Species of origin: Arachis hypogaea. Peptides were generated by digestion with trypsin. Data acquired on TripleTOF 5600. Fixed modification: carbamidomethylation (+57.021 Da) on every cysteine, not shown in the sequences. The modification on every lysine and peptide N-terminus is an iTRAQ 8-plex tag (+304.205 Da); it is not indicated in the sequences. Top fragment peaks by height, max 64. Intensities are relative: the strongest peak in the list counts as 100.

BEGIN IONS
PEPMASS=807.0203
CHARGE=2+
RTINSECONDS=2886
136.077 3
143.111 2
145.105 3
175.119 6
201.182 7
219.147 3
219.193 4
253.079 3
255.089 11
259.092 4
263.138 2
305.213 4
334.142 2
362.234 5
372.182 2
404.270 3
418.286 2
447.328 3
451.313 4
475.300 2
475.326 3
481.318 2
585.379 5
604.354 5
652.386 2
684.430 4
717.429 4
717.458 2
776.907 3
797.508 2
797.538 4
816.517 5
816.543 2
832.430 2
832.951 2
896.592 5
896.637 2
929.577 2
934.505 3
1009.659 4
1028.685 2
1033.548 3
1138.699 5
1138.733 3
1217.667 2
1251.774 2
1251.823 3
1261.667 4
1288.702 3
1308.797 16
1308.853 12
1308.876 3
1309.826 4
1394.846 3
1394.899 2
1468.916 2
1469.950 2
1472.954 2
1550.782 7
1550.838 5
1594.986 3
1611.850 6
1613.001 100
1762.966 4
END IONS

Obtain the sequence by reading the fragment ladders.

Since the precursor at m/z 807.0203 has charge 2+, its neutral mass is 1612.026 Da.

y-ion ladder, read starting at the C-terminus, from H2O plus a proton (19.018):
y1 175.119: +156.101 = R
y ion 585.379: +410.260 = residues not identified by this step
y ion 684.430: +99.051 = V
y ion 896.592: +212.162 = a gap consistent with L/I + V
y ion 1009.659: +113.067 = L/I
Gap from the last y ion to MH+: 603.37 = a gap consistent with L/I + W, after taking off the terminal +304.21

In the b series, reading runs from the N-terminus and begins at a proton (1.007):
b1 362.234: +361.227 = G with the terminal +304.21
b2 475.326: +113.092 = L/I
b3 604.354: +129.028 = E
b5 816.517: +212.163 = a gap consistent with L/I + V
b7 1028.685: +212.168 = a gap consistent with L/I + V

Given the precursor mass, the b ion at 816.517 and the y ion at 896.592 break bonds that are 99.07 apart: V
Given the precursor mass, the b ion at 816.517 and the y ion at 684.430 break bonds that are 113.09 apart: L/I

These singly charged ions give only part of the sequence: GLELVLV{410.260}R. L is written for L/I.

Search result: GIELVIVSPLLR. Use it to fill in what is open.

410.260 = SPLL (calculated 410.253)
Peptide mass: 1612.023 Da (calculated).

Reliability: 99%
Ion assignments:
175.119: y1
305.213: cleaved tag
362.234: b1
447.328: a2
475.326: b2
481.318: y4-NH3
585.379: y5
604.354: b3
684.430: y6
717.458: b4
797.538: y7
816.517: b5
896.592: y8
1009.659: y9
1028.685: b7
1138.733: y10
1251.823: y11